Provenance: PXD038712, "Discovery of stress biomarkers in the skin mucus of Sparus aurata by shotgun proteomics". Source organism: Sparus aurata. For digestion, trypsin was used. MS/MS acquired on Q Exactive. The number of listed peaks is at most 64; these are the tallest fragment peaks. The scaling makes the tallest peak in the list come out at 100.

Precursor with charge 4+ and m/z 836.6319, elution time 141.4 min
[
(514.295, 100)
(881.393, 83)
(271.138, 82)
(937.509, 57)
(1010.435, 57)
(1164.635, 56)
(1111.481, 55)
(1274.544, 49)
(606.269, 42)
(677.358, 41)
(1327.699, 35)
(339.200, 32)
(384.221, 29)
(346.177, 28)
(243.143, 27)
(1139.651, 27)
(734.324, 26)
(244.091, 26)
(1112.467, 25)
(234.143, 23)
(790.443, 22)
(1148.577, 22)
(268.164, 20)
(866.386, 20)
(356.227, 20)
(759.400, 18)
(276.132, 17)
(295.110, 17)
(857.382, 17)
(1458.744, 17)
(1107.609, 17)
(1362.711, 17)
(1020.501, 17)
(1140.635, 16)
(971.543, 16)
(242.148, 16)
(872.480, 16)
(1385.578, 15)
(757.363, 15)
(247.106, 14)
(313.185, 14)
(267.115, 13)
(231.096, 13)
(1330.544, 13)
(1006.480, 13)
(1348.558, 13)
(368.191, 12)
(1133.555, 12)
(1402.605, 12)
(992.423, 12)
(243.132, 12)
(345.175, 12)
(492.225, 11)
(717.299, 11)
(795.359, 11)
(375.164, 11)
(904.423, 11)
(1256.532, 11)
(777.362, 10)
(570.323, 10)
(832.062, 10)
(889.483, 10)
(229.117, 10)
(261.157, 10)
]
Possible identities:
1. GAAAIFMM[Oxidation]QLDDHLGGSPIQYTEFQNEESK 50%
2. GAAAIFM[Oxidation]MQLDDHLGGSPIQYTEFQNEESK 40%
Positional isomers that this scan does not fully resolve.
From protein: Scinderin like a (scinla, A0A671V506)
Protein positions: 71-100
Identified fragments for the first candidate: 234.143 y2, 492.225 y4, 606.269 y5, 734.324 y6, 881.393 y7, 1010.435 y8, 1111.481 y9, 1274.544 y10, 1402.605 y11, 271.138 b4, 384.221 b5, 866.386 b17^2, 345.175 y3-H2O, 717.299 y6-NH3, 992.423 y8-H2O, 1256.532 y10-H2O, 1385.578 y11-NH3, 857.382 b17-H2O^2, 243.143 a4, 356.227 a5, 339.200 internal PIQ